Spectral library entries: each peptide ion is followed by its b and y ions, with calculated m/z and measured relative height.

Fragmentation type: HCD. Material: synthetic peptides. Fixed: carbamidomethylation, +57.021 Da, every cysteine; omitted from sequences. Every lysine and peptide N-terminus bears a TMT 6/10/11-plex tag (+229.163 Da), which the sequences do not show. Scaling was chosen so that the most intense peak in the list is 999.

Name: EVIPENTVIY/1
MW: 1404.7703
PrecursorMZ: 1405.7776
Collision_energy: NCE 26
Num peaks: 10
359.213 50 b1+
458.281 240 b2+
571.365 999 b3+
797.461 150 b5+
835.420 250 y7+
911.504 150 b6+
948.504 40 y8+
1012.551 270 b7+
1111.620 609 b8+
1224.704 749 b9+

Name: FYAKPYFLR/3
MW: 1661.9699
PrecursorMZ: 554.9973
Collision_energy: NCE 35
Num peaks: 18
175.119 859 y1+
288.203 40 y2+
377.239 200 b1+
435.271 30 y3+
484.802 999 b4++
526.826 70 y6++
533.328 40 b5++
540.302 90 b2+
562.345 130 y7++
598.335 20 y4+
611.339 70 b3+
614.860 659 b6++
643.877 310 y8++
688.394 719 b7++
695.388 210 y5+
744.936 400 b8++
968.597 10 b4+
1123.682 10 y7+

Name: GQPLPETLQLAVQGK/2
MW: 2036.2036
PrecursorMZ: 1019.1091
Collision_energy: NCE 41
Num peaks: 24
287.192 380 b1+
376.276 150 y1+
415.250 999 b2+
433.297 360 y2+
512.303 240 b3+
543.348 30 y8++
561.356 360 y3+
625.387 579 b4+
660.424 210 y4+
731.461 230 y5+
844.545 140 y6+
851.482 110 b6+
952.530 110 b7+
972.604 90 y7+
1065.614 70 b8+
1085.688 40 y8+
1186.736 30 y9+
1193.673 90 b9+
1306.757 40 b10+
1315.778 20 y10+
1377.794 30 b11+
1412.831 100 y11+
1476.862 10 b12+
1622.968 20 y13+

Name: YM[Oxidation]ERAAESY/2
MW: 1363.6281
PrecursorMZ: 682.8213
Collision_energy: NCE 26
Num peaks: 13
182.081 170 y1+
269.113 370 y2+
393.234 140 b1+
413.210 150 b4++
448.729 80 b5++
484.247 60 b6++
540.269 100 b2+
548.768 999 b7++
592.284 410 b8++
669.312 280 b3+
696.331 440 y6+
825.374 100 y7+
972.409 110 y8+

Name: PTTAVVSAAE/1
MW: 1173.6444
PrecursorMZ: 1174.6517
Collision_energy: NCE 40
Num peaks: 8
219.098 20 y2+
327.223 20 b1+
428.271 290 b2+
529.318 659 b3+
600.355 999 b4+
699.424 519 b5+
798.492 150 b6+
885.524 80 b7+